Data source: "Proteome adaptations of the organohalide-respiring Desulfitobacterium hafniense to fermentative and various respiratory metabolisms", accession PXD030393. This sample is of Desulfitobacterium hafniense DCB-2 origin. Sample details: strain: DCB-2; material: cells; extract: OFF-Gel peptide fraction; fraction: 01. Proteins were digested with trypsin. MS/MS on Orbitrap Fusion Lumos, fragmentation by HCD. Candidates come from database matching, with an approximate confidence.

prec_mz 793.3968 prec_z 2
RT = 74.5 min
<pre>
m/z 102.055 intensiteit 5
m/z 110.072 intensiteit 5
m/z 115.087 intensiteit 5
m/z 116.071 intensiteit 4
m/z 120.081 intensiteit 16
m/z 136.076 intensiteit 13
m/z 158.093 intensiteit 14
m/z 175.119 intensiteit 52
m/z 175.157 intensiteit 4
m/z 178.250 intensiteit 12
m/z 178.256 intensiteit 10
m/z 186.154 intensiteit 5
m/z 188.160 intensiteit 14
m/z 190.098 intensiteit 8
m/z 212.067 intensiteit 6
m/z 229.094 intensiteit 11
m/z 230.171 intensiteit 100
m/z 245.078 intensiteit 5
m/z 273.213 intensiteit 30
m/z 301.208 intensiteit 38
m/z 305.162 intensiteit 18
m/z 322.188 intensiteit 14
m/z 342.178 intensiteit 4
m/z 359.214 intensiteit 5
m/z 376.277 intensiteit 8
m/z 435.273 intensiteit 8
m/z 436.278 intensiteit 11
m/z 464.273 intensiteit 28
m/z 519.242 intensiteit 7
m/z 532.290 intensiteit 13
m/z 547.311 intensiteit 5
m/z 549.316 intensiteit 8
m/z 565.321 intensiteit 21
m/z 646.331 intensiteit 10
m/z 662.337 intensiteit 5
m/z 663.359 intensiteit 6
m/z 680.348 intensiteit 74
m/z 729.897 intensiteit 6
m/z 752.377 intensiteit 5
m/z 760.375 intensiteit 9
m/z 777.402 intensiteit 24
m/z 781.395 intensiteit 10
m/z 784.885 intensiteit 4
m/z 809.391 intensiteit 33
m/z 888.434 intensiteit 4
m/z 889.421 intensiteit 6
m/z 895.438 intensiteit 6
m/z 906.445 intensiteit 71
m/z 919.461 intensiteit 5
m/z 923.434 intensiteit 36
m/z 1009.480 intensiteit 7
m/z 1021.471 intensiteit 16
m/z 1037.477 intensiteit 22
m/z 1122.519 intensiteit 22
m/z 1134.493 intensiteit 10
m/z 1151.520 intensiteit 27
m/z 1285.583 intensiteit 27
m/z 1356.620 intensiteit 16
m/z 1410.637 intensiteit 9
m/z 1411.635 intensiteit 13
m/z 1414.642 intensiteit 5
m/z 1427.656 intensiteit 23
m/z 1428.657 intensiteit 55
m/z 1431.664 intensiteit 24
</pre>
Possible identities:
1. (+229.16)-AYTDENNNLFR [99%]
Molecular formula: C66[13C]4H105N18[15N]O23 | Calculated mass: 1584.7735 Da | Precursor mass error: +3.5 ppm | Explained intensity: 77% | Bonds covered: 10 of 10 | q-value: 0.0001 | Protein's organism: Desulfitobacterium hafniense | Order not shown by the fragments: none
Annotation: 175.119 = y1 | 322.188 = y2 | 435.273 = y3 | 549.316 = y4 | 663.359 = y5 | 777.402 = y6 | 906.445 = y7 | 1021.471 = y8 | 1122.519 = y9 | 1285.583 = y10 | 301.208 = b1 | 464.273 = b2 | 565.321 = b3 | 680.348 = b4 | 809.391 = b5 | 923.434 = b6 | 1037.477 = b7 | 1151.520 = b8 | 158.093 = y1-NH3 | 305.162 = y2-NH3 | 532.290 = y4-NH3 | 646.331 = y5-NH3 | 760.375 = y6-NH3 | 888.434 = y7-H2O | 889.421 = y7-NH3 | 547.311 = b3-H2O | 662.337 = b4-H2O | 1134.493 = b8-NH3 | 273.213 = a1 | 436.278 = a2 | 781.395 = a5 | 895.438 = a6 | 1009.480 = a7 | 784.885 = prec-NH3++ | 229.094 = internal-NN | 245.078 = internal-DE | 342.178 = internal-NNL | 102.055 = immonium E | 120.081 = immonium F | 136.076 = immonium Y | 230.171 = cleaved tag